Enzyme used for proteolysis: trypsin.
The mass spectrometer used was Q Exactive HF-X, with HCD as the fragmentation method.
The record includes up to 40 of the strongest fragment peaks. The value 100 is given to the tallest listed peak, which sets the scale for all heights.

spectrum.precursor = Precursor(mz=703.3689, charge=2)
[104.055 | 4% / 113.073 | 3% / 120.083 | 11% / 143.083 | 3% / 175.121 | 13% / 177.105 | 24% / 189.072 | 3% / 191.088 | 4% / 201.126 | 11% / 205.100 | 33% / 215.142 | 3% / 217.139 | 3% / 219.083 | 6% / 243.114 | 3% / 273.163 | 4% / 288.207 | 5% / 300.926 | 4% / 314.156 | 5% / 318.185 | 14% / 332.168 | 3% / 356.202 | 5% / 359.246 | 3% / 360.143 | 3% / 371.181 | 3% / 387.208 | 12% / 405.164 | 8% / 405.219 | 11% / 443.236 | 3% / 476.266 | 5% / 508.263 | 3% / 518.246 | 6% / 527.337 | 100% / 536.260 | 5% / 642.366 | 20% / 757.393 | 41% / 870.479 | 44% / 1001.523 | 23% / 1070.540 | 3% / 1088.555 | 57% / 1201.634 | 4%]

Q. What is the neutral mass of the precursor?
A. From (m/z − 1.00728) × 2 we get 1404.723 Da.

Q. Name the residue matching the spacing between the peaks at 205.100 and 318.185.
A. The gap is 113.085, which matches leucine or isoleucine (L/I), residue mass 113.084.

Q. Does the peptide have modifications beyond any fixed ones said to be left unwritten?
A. No modification to report.

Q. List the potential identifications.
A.
#1 GFISMLDDPAAIR (confidence 0.99)

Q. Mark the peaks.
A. 104.06 = M immonium | 120.08 = F immonium | 143.08 = int. AA | 175.12 = y1 | 177.11 = a2 | 191.09 = int. SM-CO | 201.13 = int. IS | 205.10 = b2 | 219.08 = int. SM | 288.21 = y2 | 314.16 = int. ISM-H2O | 318.19 = b3 | 332.17 = int. ISM | 359.25 = y3 | 387.21 = b4-H2O | 405.22 = b4 | 508.26 = a5 | 518.25 = b5-H2O | 527.34 = y5 | 536.26 = b5 | 642.37 = y6 | 757.39 = y7 | 870.48 = y8 | 1001.52 = y9 | 1070.54 = y10-H2O | 1088.56 = y10 | 1201.63 = y11

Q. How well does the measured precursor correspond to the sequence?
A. The mass error is +11.5 ppm, as the calculated m/z is 703.3608.

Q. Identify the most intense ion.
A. Peak m/z 527.337 -> y5: the last 5 residues (PAAIR), charge 1+.

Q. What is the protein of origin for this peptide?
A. Tryptophan--tRNA ligase (trpS, A0A7Z8CYC0, Carnobacterium divergens), residues 207 to 219.

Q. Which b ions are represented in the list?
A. b2, b3, b4 and b5.